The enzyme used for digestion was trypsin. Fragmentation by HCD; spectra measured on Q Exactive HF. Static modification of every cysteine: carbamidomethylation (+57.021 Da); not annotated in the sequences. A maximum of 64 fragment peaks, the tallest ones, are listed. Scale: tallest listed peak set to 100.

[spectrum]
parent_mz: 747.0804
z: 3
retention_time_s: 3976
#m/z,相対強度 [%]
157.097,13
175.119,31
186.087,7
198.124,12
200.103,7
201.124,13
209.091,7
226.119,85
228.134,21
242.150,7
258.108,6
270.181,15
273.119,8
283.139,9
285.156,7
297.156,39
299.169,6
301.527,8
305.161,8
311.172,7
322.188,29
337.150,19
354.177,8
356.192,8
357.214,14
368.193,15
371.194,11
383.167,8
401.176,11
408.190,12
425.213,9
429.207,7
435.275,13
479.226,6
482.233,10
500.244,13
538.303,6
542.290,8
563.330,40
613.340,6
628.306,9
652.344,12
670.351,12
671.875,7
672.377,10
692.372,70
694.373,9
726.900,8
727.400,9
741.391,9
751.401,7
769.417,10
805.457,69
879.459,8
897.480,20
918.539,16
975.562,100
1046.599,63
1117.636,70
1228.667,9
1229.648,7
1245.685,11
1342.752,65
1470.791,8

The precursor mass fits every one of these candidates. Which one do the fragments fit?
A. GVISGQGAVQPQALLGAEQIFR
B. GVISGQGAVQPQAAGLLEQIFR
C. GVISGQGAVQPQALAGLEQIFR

The answer is B. Matches (b and y ions) = 18 for A, 21 for B and 19 for C.

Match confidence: high, 99%
Marked peaks: 157.097 -> b2 | 175.119 -> y1 | 186.087 -> internal GQ | 198.124 -> internal QP-CO | 200.103 -> internal QA | 201.124 -> internal IS | 226.119 -> internal QP | 228.134 -> internal VQ | 242.150 -> internal QI | 258.108 -> internal EQ | 270.181 -> b3 | 273.119 -> internal SGQ | 297.156 -> internal PQA | 299.169 -> internal AVQ | 305.161 -> y2-NH3 | 322.188 -> y2 | 354.177 -> internal QPQ | 356.192 -> internal QGAV | 357.214 -> b4 | 368.193 -> internal PQAA | 371.194 -> internal LEQ | 425.213 -> internal QPQA | 435.275 -> y3 | 542.290 -> b6 | 563.330 -> y4 | 652.344 -> b8-H2O | 670.351 -> b8 | 671.875 -> y12 2+ | 672.377 -> y12 2+ isotope | 692.372 -> y5 | 726.900 -> y13-H2O 2+ | 727.400 -> y13-NH3 2+ | 751.401 -> b9-H2O | 769.417 -> b9 | 805.457 -> y6 | 879.459 -> b10-H2O | 897.480 -> b10 | 918.539 -> y7 | 975.562 -> y8 | 1046.599 -> y9 | 1117.636 -> y10 | 1228.667 -> y11-NH3 | 1245.685 -> y11 | 1342.752 -> y12 | 1470.791 -> y13